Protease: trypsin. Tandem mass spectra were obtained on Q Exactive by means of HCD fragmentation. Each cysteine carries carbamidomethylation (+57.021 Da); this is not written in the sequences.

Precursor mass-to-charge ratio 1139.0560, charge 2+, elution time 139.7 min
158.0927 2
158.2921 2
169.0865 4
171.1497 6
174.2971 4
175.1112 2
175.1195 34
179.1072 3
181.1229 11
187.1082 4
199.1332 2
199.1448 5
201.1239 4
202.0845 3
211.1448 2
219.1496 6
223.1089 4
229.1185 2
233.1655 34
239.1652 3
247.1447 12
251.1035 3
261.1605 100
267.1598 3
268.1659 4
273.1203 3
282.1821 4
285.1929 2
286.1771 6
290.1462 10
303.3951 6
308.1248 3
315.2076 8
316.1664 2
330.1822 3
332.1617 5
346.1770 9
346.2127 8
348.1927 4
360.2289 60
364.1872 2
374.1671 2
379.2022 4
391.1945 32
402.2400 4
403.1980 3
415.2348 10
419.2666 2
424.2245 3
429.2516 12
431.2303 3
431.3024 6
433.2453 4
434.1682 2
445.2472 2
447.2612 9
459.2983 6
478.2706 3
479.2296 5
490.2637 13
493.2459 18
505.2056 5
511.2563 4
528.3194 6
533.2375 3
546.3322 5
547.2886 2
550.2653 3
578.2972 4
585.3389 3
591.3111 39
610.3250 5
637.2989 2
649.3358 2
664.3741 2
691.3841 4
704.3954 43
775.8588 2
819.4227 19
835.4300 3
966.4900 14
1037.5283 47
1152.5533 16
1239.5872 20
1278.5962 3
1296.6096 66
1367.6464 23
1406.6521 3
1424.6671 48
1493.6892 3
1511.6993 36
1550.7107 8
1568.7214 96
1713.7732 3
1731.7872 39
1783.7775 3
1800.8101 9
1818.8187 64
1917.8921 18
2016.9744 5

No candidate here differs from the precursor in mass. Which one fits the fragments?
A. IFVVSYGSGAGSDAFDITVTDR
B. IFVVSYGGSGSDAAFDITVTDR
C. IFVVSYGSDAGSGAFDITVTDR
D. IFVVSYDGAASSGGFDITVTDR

IFVVSYGSGAGSDAFDITVTDR, labeled A. b and y ions with a match: 23 for A, 20 for B, 20 for C and 17 for D.

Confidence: 99%
Labelled peaks: b2 261.1605; y16 1568.7214; y12 1296.6096; y18 1818.8187; b3 360.2289; y14 1424.6671; y9 1037.5283; y6 704.3954; y5 591.3111; y17 1731.7872; y15 1511.6993; a2 233.1655; y1 175.1195; y3 391.1945; y13 1367.6464; y11 1239.5872; y7 819.4227; y19 1917.8921; y10 1152.5533; y8 966.4900; y4 490.2637; FV internal 247.1447; y2 290.1462; y18-H2O 1800.8101; FVV internal 346.2127; y16-H2O 1550.7107; a4 431.3024; b4 459.2983; FV-CO internal 219.1496; VV-CO internal 171.1497; b5-H2O 528.3194; VVS internal 286.1771; VV internal 199.1448; b5 546.3322; SY-CO internal 223.1089; VVS-H2O internal 268.1659; b6-H2O 691.3841; FVVS internal 433.2453; TV internal 201.1239; VS internal 187.1082; y14-H2O 1406.6521; y12-H2O 1278.5962; SYG internal 308.1248; y2-NH3 273.1203; b8-H2O 835.4300; y17-H2O 1713.7732; y15-H2O 1493.6892; SY internal 251.1035; GSG internal 202.0845; DI internal 229.1185; y16-H2O^2 775.8588; y1-NH3 158.0927; y3-NH3 374.1671